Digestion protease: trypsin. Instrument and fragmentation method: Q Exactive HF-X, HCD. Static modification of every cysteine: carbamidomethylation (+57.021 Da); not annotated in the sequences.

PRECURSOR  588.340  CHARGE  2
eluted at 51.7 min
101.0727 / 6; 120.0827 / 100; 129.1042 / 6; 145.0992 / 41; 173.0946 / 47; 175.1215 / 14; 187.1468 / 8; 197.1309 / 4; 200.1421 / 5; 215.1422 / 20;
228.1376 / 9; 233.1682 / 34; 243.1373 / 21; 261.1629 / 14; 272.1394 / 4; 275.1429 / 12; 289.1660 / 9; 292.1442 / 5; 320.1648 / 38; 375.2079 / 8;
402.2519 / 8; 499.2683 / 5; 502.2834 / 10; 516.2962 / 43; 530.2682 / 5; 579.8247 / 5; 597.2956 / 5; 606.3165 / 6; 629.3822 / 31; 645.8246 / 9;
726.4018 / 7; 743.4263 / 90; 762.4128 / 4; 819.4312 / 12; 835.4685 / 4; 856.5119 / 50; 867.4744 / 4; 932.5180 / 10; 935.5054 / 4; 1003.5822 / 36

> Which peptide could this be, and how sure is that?
TAFLNININR
How sure: very high, 99%
Could also be: -

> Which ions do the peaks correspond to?
m/z 175.1215: y1
m/z 289.1660: y2
m/z 402.2519: y3
m/z 516.2962: y4
m/z 629.3822: y5
m/z 743.4263: y6
m/z 856.5119: y7
m/z 1003.5822: y8
m/z 173.0946: b2
m/z 320.1648: b3
m/z 272.1394: y2-NH3
m/z 499.2683: y4-NH3
m/z 726.4018: y6-NH3
m/z 530.2682: b5-NH3
m/z 145.0992: a2
m/z 579.8247: precursor-NH3(2+)
m/z 200.1421: internal-LN-CO
m/z 228.1376: internal-LN
m/z 233.1682: internal-FL-CO
m/z 261.1629: internal-FL
m/z 375.2079: internal-FLN
m/z 120.0827: immonium F